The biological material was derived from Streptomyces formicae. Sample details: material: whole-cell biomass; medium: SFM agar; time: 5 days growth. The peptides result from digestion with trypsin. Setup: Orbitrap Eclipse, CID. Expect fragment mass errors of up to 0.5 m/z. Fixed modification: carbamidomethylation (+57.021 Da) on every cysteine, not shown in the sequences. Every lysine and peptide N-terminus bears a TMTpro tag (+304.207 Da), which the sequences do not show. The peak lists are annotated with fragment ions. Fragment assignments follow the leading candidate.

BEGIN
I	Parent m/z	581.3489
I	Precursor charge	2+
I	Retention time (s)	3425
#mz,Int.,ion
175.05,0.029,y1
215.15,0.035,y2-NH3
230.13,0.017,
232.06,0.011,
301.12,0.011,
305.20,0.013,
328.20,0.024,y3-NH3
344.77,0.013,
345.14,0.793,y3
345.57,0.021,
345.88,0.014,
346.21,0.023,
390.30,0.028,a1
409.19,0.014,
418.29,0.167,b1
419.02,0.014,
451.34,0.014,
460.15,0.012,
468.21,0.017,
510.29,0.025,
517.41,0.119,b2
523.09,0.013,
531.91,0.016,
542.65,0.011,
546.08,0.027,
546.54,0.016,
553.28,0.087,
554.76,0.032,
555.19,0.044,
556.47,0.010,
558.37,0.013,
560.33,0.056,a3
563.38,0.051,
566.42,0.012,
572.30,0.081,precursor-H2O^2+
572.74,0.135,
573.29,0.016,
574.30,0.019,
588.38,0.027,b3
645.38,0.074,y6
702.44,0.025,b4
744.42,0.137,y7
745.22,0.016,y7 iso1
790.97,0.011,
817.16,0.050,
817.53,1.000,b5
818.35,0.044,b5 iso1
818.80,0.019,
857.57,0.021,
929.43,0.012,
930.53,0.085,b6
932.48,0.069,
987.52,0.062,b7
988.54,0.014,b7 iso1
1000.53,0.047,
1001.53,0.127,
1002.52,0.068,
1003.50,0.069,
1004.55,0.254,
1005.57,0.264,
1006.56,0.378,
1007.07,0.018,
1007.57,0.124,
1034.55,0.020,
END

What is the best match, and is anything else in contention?
LVANDIGR
Assignment confidence: confident, 99%

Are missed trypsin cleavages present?
No missed sites.